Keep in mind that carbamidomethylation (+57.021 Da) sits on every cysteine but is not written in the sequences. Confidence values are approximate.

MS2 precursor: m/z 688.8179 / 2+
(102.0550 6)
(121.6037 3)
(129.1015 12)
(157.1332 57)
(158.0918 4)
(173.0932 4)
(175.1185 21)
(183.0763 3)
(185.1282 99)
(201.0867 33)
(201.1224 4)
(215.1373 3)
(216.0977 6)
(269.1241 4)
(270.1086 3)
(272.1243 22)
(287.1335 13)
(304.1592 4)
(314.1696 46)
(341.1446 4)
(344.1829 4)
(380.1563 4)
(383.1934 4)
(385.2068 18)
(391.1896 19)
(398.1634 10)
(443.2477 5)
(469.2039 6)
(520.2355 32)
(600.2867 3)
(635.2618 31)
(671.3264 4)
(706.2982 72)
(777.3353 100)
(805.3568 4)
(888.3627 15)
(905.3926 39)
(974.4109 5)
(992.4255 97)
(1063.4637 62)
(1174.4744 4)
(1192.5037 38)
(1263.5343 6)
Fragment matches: 175.1185: y1, 304.1592: y2, 391.1896: y3, 520.2355: y4, 635.2618: y5, 706.2982: y6, 777.3353: y7, 905.3926: y8, 992.4255: y9, 1063.4637: y10, 1192.5037: y11, 1263.5343: y12, 185.1282: b2, 314.1696: b3, 385.2068: b4, 158.0918: y1-NH3, 287.1335: y2-NH3, 888.3627: y8-NH3, 974.4109: y9-H2O, 157.1332: a2, 173.0932: internal-AE-CO, 183.0763: internal-AE-H2O, 201.0867: internal-AE, 216.0977: internal-SQ, 272.1243: internal-AEA, 102.0550: imm E
Rank 1: LAEASQAADESER
Estimated confidence: secure, 99%
PTMs: none; Chemical formula: C54H89N17O25; Matched intensity: 91%; Measured neutral mass: 1375.621 Da; Stretches of unproven order: none

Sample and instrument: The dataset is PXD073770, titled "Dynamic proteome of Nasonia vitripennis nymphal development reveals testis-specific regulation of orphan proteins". The sample material stems from Nasonia vitripennis. The proteins underwent trypsin digestion. Tandem mass spectra were obtained on Q Exactive HF.